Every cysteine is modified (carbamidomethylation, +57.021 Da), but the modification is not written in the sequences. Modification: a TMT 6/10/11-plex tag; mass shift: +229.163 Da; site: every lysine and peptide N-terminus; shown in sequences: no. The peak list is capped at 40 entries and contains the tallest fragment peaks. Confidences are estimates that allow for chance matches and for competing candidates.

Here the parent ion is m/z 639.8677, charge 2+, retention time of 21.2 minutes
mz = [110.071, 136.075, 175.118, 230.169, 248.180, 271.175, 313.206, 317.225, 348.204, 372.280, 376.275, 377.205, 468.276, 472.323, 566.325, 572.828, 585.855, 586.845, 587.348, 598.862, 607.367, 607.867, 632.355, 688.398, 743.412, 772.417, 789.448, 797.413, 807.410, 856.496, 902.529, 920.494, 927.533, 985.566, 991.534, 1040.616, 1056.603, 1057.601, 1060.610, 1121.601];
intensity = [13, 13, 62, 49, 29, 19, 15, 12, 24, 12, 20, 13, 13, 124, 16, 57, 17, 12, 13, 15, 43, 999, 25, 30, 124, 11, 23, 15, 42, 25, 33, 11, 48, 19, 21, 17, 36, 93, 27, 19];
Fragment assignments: {"y(1)": 175.118, "intact tag": 230.169, "y(2)-17": 271.175, "b(1)": 377.205, "y(4)": 472.323, "y(5)": 587.348, "p-64^2+": 607.867, "y(6)": 688.398, "b(5)-64": 743.412, "y(7)-17": 772.417, "y(7)": 789.448, "b(5)": 807.410, "b(6)-64": 856.496, "y(8)": 902.529, "b(6)": 920.494, "b(7)-64": 927.533, "b(7)": 991.534, "b(8)-64": 1040.616}
Best match: M[Oxidation]LTTDLALR 0.99
PTMs: oxidation on M1
Theoretical neutral mass: 1277.7216 Da
Precursor mass error: -0.6 ppm
Bonds covered: 8 of 8
Protein: Catalase-peroxidase (katG, G0SFS6)
Residues: 365-373
Organism: Chaetomium thermophilum
Precursor neutral mass: 1277.721 Da

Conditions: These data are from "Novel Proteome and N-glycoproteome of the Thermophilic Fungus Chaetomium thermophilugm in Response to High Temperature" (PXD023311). The sample was sourced from Thermochaetoides thermophila. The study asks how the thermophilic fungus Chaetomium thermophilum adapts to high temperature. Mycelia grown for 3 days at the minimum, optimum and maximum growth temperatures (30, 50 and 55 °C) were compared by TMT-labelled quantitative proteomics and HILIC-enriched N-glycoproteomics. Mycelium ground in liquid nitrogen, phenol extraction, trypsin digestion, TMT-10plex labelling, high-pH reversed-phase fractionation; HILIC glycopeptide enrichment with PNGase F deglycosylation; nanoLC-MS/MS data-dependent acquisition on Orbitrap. Recorded for this sample: strain: CGMCC 3.17990; material: mycelium; medium: CCM medium; time: 3 days growth; temperature: 30, 50 and 55 °C mixed in one TMT set; fraction: 16. Proteins were subjected to digestion with trypsin. Instrument: Q Exactive Plus, HCD.